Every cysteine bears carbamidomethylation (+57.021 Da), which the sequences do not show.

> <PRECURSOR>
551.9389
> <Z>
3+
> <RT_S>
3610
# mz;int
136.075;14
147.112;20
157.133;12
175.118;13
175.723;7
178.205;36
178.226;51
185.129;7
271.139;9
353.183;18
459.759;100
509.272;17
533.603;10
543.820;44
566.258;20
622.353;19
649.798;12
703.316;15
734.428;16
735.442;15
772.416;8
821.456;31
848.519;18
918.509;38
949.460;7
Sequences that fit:
1. LK(gg)DYAFVHFEDR	strong
Share of listed intensity explained: 18%
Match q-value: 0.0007
Protein's organism: Homo sapiens
Precursor neutral mass: 1652.795 Da
Order taken from the database: L1-K2, D3-A5, F6-V7, F9-D11
Peaks accounted for:
y1: 175.12
y4: 566.26
y5: 703.32
y7: 949.46
y10 2+: 649.80
b5 2+: 353.18
Y immonium: 136.08

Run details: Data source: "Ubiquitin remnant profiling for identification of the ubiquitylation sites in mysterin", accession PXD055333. The sample was prepared from Homo sapiens. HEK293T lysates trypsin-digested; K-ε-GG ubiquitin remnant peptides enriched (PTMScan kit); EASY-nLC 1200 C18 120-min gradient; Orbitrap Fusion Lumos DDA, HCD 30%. Conditions of this sample: strain: HEK293T; material: cells; genotype: mysterin RING finger mutant (H4014N) overexpression; extract: K-ε-GG ubiquitin remnant peptide enrichment. Proteins were digested with trypsin. The spectra come from Orbitrap Fusion Lumos, and fragmentation was by HCD.